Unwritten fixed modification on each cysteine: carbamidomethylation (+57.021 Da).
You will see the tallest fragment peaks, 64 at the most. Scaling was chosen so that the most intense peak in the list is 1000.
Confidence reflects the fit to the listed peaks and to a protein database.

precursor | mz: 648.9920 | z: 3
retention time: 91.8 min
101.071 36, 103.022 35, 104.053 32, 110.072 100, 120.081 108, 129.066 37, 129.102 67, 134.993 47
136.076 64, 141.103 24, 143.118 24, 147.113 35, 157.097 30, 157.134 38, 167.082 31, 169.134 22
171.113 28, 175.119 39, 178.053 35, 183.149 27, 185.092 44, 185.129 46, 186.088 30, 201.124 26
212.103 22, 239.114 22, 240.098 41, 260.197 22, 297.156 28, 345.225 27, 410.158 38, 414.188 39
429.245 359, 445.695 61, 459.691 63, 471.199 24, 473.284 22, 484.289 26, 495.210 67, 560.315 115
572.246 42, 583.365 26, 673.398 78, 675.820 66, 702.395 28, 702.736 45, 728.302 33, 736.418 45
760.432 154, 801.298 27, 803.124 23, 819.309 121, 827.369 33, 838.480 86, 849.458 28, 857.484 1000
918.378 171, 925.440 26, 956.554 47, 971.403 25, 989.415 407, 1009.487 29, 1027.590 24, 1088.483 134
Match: DAFHTSCVAVPSISQGLR - very high, 99%
Modifications: only the fixed ones; Chemical formula: C83H133N25O27S; Precursor mass error: +0.9 ppm; Share of listed intensity explained: 74%; Bonds covered: 12 of 17; Species: Homo sapiens
Fragment ions:
857.484	y8
989.415	b9
429.245	y8²⁺
918.378	b8
760.432	y7
1088.483	b10
819.309	b7
560.315	y5
120.081	Imm-F
110.072	Imm-H
673.398	y6
495.210	b9²⁺
459.691	b8²⁺
956.554	y9
185.092	int(PS)
572.246	b5
175.119	y1
410.158	b7²⁺
101.071	Imm-Q
167.082	int(PS-H2O)
186.088	int(QG)
157.097	int(PS-CO)
171.113	int(VA)
801.298	b7-H2O
345.225	y3
201.124	int(SI)
971.403	b9-H2O
1027.590	y10
471.199	b4
143.118	int(VA-CO)
473.284	y4
239.114	int(HT)

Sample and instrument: Species: Homo sapiens. Recorded for this sample: strain: U2OS; material: cells; method: Q Exactive HF. Digestion of the proteins employed trypsin. Fragmentation technique: HCD.